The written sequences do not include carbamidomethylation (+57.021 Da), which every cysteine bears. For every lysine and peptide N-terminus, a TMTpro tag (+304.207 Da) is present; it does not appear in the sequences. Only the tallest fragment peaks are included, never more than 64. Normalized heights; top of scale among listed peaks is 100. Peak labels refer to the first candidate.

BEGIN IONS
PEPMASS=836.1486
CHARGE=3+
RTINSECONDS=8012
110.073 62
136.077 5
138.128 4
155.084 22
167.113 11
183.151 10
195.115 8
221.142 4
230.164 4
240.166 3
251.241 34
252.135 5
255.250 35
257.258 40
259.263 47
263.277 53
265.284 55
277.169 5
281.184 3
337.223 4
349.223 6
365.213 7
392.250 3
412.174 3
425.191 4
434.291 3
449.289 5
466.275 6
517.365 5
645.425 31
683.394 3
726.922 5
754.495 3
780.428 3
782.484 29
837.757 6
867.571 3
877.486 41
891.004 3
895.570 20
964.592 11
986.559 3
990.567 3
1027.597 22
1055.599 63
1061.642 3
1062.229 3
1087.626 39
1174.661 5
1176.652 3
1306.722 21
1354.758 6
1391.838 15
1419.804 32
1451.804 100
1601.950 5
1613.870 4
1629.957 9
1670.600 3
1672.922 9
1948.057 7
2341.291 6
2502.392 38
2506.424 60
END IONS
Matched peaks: Imm-H = 110.073, int(PPG) = 252.135, y4 = 466.275, b2 = 517.365, b3 = 645.425, y8 = 780.428, b4 = 782.484, a5 = 867.571, y9 = 877.486, b5 = 895.570, y10 = 990.567, a6 = 1027.597, b6 = 1055.599, y11 = 1087.626, b9 = 1306.722, y14 = 1354.758, b10 = 1419.804, a12 = 1601.950, b12 = 1629.957, prec = 2506.424
Rank 1: LVQHLCPPGLPIPGSGLPPPR
Match probability: 0.99
Runners-up: none close
Formula: C109[13C]7H189N29[15N]2O28S | Theoretical neutral mass: 2505.4215 Da | Error: +1.0 ppm | Share of listed intensity explained: 43% | Measured neutral mass: 2505.424 Da

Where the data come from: Sampled organism(s): Cricetulus griseus. Conditions of this sample: run type: fraction series; strain: CHO-K1 GS; material: cells; extract: tryptic peptides, high pH reversed-phase fraction; fraction: fraction 4. Peptides were produced with trypsin as the protease. Acquisition instrument: timsTOF Pro.